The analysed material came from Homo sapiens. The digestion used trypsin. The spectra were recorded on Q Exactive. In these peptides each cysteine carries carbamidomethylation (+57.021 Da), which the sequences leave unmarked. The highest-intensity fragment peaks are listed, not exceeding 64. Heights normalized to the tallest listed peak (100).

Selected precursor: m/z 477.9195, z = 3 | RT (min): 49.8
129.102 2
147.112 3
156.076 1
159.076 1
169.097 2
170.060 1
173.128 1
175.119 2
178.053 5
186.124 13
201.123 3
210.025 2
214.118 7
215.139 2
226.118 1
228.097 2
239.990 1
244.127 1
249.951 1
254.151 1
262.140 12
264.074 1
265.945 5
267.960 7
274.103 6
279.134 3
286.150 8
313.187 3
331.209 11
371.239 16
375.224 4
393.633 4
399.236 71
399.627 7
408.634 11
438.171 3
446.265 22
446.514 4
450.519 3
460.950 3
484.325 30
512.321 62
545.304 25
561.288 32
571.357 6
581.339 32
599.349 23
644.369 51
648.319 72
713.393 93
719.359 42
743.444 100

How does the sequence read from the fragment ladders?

The neutral mass is 1430.737 Da for the 3+ precursor at m/z 477.9195.

y ladder (C-terminus first), start = water + proton (19.018):
y1 147.112: +128.094 = K
y2 262.140: +115.028 = D
y3 375.224: +113.084 = L/I
y4 446.265: +71.041 = A
y5 561.288: +115.023 = D
y6 648.319: +87.031 = S
y7 719.359: +71.040 = A
From the end of the y ladder to the whole peptide (MH+): 712.38 = an unassigned stretch

b series, reading in from the N-terminus, initial value a proton (1.007):
b2 286.150: +285.143 = a gap that could be E + R, or V + W
b3 399.236: +113.086 = L/I
b4 512.321: +113.085 = L/I
b5 599.349: +87.028 = S
b6 713.393: +114.044 = N

So far the sequence reads <285.143>LLSNASDALDK, with masses in place of the unread parts. I and L are not distinguished.

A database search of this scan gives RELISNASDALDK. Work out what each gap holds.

285.143 Da is RE, whose residues add up to 285.144.
Calculated mass 1430.737 Da; observed 1430.737 Da.

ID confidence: 0.99
Assigned peaks:
ion	m/z
y(1)-18	129.102
y(1)	147.112
int AS	159.076
int IS-28	173.128
int IS	201.123
y(2)-18	244.127
y(2)	262.140
int ASD	274.103
b(2)	286.150
a(3)	371.239
y(3)	375.224
b(3)	399.236
y(4)	446.265
a(4)	484.325
b(4)	512.321
y(5)	561.288
a(5)	571.357
b(5)-18	581.339
b(5)	599.349
y(6)	648.319
b(6)	713.393
y(7)	719.359